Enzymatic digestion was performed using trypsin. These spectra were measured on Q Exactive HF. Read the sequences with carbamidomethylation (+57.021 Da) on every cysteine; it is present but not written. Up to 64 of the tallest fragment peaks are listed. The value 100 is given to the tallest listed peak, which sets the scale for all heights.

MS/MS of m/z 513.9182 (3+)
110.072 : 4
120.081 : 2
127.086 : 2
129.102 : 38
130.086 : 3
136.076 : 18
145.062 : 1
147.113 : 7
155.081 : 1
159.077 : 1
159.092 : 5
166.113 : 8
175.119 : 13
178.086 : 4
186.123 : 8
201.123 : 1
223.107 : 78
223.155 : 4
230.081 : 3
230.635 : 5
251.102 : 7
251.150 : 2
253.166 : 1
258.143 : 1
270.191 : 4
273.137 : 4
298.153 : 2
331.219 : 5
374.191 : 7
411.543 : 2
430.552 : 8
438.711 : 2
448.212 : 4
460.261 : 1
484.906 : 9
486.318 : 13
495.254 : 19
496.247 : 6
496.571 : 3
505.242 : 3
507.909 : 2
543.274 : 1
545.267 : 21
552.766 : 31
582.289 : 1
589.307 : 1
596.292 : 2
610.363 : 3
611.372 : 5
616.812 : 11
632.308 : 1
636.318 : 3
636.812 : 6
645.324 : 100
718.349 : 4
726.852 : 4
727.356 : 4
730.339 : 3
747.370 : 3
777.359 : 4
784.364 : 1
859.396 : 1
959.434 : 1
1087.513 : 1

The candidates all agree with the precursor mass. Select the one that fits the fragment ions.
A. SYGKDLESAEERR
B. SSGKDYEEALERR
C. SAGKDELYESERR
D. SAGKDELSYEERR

A fits best. Matching b and y ions: 15 for A, 6 for B, 7 for C and 8 for D.

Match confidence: near certain, 99%
Fragment assignments: 175.119 = y1, 331.219 = y2, 166.113 = y2++, 460.261 = y3, 230.635 = y3++, 589.307 = y4, 747.370 = y6, 374.191 = y6++, 438.711 = y7++, 495.254 = y8++, 552.766 = y9++, 616.812 = y10++, 411.543 = y10+++, 645.324 = y11++, 430.552 = y11+++, 726.852 = y12++, 484.906 = y12+++, 251.102 = b2, 730.339 = y6-NH3, 859.396 = y7-NH3, 636.318 = y11-H2O++, 636.812 = y11-NH3++, 718.349 = y12-NH3++, 223.107 = a2, 507.909 = precursor-H2O+++, 159.077 = int. SA, 186.123 = int. GK, 136.076 = imm Y, 727.356 = y12++ M+1